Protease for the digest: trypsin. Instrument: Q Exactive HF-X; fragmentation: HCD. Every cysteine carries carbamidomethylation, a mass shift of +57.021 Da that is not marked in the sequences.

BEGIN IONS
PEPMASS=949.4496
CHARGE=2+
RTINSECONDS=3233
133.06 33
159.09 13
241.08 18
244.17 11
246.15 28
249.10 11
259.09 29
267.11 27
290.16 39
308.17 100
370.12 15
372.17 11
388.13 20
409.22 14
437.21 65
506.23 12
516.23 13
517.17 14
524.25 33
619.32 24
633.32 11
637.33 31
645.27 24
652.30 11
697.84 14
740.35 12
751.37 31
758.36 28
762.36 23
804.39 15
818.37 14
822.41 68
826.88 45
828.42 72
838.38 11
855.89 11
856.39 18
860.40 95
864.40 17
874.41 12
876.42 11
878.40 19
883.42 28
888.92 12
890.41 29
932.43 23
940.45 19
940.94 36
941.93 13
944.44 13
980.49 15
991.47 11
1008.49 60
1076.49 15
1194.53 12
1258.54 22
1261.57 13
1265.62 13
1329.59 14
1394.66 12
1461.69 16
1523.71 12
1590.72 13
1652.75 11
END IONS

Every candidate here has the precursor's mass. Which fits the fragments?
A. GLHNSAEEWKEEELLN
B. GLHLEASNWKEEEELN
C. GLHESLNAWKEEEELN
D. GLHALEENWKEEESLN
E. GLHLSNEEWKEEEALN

Choice C (GLHESLNAWKEEEELN). The counts of b and y ions that match are 9 for A, 18 for B, 23 for C, 8 for D and 9 for E.

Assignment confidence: secure
Ions assigned:
308.17  b3
822.41  b8
437.21  b4
1008.49  b9
826.88  b14++
290.16  b3-H2O
940.94  p-NH3++
524.25  b5
133.06  y1
751.37  b7
637.33  b6
259.09  int(EE)
890.41  y7
246.15  y2
883.42  b15++
267.11  int(HE)
619.32  b6-H2O
762.36  b13++
388.13  int(EEE)
940.45  p-H2O++
241.08  int(EE-H2O)
856.39  y14-NH3++ isotope
864.40  y14++
1461.69  y12
1076.49  y8
980.49  a9
370.12  int(EEE-H2O)
818.37  b14-NH3++
409.22  a4
517.17  int(EEEE)
697.84  b12++
1261.57  y10
1590.72  y13
159.09  imm. W
516.23  int(KEEE)
1394.66  b12
874.41  b15-H2O++
506.23  b5-H2O
1523.71  b13
1652.75  b14
249.10  int(HE-H2O)
855.89  y14-NH3++
991.47  b9-NH3
633.32  b11++